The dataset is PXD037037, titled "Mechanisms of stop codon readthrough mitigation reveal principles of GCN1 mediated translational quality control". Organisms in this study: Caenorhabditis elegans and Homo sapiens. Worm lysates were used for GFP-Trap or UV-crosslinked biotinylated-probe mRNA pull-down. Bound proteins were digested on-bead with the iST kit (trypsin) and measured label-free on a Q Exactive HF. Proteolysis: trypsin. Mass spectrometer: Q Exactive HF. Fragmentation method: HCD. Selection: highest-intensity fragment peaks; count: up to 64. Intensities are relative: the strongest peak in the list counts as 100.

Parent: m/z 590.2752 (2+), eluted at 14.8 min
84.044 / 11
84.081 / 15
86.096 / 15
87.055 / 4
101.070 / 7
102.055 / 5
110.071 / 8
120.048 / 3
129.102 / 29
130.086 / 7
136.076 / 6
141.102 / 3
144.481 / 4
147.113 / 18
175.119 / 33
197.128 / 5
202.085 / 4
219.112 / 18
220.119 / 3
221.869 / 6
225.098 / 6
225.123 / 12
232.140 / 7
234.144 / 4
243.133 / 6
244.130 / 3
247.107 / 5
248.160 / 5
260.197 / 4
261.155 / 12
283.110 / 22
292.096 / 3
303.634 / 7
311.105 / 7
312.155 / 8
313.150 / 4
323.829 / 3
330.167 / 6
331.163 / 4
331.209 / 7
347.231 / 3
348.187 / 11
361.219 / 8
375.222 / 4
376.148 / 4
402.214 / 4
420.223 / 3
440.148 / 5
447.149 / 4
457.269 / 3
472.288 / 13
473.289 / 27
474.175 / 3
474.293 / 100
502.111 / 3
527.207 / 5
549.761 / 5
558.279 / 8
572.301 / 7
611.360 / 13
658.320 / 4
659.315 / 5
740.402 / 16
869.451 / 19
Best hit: M(+15.99)YEEHLK(+58.01)R (likely, 75%) or something else (long shot, 25%)
Peak annotations: E-18 immonium = 84.044 | L/I immonium = 86.096 | E immonium = 102.055 | H immonium = 110.071 | a1 = 120.048 | Y immonium = 136.076 | y1 = 175.119 | b2-64 = 247.107 | a2 = 283.110 | b2 = 311.105 | y2 = 361.219 | b3-64 = 376.148 | b3 = 440.148 | precursor-64^2+ = 558.279 | y4 = 611.360 | y5 = 740.402 | y6 = 869.451